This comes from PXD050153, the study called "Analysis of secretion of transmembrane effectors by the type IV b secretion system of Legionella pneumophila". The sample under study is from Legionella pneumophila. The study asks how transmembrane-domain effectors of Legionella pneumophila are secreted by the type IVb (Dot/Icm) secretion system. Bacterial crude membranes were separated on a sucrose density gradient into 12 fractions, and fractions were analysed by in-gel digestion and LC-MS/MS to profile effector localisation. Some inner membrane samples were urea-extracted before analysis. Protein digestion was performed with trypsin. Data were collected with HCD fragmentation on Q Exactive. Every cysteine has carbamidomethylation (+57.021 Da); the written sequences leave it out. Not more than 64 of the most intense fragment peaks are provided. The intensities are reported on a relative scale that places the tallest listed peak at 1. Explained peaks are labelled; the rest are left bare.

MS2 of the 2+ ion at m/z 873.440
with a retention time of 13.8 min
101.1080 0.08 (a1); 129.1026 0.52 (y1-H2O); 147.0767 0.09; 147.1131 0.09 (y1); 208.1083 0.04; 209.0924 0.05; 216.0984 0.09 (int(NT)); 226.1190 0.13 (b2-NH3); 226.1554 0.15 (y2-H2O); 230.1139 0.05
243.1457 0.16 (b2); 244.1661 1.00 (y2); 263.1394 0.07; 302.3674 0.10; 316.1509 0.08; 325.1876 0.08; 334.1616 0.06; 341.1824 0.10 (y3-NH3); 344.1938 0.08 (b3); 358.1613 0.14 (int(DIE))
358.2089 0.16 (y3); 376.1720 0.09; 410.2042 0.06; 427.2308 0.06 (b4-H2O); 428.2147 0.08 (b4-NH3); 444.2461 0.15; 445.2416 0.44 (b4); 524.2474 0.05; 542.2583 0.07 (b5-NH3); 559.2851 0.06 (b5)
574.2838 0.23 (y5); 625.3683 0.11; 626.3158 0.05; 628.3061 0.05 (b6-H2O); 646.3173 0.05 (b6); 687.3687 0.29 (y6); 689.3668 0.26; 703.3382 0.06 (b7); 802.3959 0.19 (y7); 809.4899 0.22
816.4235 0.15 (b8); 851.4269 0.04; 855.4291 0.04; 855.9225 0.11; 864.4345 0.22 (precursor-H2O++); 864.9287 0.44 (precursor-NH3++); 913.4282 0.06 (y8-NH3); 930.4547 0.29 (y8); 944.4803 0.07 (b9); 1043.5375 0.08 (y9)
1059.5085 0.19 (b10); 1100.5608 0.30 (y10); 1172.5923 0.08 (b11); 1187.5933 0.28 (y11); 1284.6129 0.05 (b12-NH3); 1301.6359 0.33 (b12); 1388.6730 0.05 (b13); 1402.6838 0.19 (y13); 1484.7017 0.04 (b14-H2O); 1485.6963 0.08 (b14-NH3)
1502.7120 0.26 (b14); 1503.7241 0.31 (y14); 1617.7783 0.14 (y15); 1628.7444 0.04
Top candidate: KNTTNSGIQDIESNPK
Confidence in the match: 99%
Modified residues: none
Calculated monoisotopic mass: 1744.8592 Da
Matched intensity: 81%
Bonds covered: 15 of 15
Measured neutral mass: 1744.865 Da
Cleavage: one end was not made by the enzyme